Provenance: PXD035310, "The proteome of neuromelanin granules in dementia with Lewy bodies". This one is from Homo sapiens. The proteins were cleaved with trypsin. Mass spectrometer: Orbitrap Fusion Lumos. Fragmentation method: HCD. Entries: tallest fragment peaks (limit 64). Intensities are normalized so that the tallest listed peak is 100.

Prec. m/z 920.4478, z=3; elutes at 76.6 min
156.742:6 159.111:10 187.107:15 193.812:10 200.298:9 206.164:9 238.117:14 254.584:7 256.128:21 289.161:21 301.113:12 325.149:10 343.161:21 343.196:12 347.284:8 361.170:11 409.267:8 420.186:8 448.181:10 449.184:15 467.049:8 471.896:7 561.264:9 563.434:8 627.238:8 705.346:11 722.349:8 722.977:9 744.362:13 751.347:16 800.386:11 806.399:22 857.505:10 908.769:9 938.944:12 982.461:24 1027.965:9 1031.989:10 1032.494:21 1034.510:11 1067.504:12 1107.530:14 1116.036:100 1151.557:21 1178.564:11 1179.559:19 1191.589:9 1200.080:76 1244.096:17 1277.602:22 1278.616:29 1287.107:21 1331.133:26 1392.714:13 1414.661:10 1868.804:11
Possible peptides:
1) VSSSPAPAVSWLYHNEEVTTISDNR (confidence 0.99)
Modifications: none
Chemical formula: C120H183N33O42
Calculated mass: 2758.3198 Da
Backbone bonds with an ion: 15 of 24
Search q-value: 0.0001
From protein: Neural cell adhesion molecule 2 (NCAM2, O15394)
Position in protein: 138-162
Residues whose order the peaks leave open: V1-S2, W11-Y13, N15-E16, E17-V18, T20-S22, N24-R25
Fragment ions: y2 +NR at 289.161 | y6 at 705.346 | y7 +T at 806.399 | y9 +EV at 1034.510 | y11 +NE at 1277.602 | y12 +H at 1414.661 | y15++ +WLY at 938.944 | y16++ +S at 982.461 | y17++ +V at 1031.989 | y18++ +A at 1067.504 | y19++ +P at 1116.036 | y20++ +A at 1151.557 | y21++ +P at 1200.080 | y23++ +SS at 1287.107 | b2 +VS at 187.107 | b4 +SS at 361.170 | b22++ at 1178.564 | y19-NH3++ at 1107.530 | y23-NH3++ at 1278.616 | b3-H2O at 256.128 | b4-H2O at 343.161 | a2 at 159.111 | y17++ isotope at 1032.494